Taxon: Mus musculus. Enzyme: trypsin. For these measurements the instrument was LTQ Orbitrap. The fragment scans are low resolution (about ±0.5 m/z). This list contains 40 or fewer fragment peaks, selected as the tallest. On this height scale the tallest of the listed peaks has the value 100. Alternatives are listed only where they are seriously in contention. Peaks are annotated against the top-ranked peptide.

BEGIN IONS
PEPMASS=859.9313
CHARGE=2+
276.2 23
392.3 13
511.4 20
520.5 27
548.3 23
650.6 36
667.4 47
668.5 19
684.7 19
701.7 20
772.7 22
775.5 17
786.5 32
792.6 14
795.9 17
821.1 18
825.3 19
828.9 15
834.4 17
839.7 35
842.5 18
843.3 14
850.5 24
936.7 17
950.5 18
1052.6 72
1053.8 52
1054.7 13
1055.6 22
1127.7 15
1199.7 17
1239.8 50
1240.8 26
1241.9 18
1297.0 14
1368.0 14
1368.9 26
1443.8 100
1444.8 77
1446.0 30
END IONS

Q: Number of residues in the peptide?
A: Number of residues: 14.

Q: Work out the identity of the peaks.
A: 792.6 (y7), 1052.6 (y9), 1199.7 (y10), 1443.8 (y12), 276.2 (b2), 520.5 (b4), 667.4 (b5), 1055.6 (b8), 1239.8 (b10), 684.7 (b11 2+), 775.5 (y7-NH3), 786.5 (y13 2+ or b13 2+), 668.5 (b5 isotope), 1053.8 (y9 isotope), 1240.8 (b10 isotope), 1444.8 (y12 isotope)

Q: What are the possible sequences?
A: FKPFFPYQALQGFE
Estimated probability: 99%
Lower-ranked matches: none found

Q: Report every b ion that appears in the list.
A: b2, b4, b5, b8, b10 and b11.

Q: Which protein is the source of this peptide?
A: PDZ domain-containing protein 8 (Pdzd8, B9EJ80), residues 291 to 304.

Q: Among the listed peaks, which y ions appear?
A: y7, y9, y10 and y12.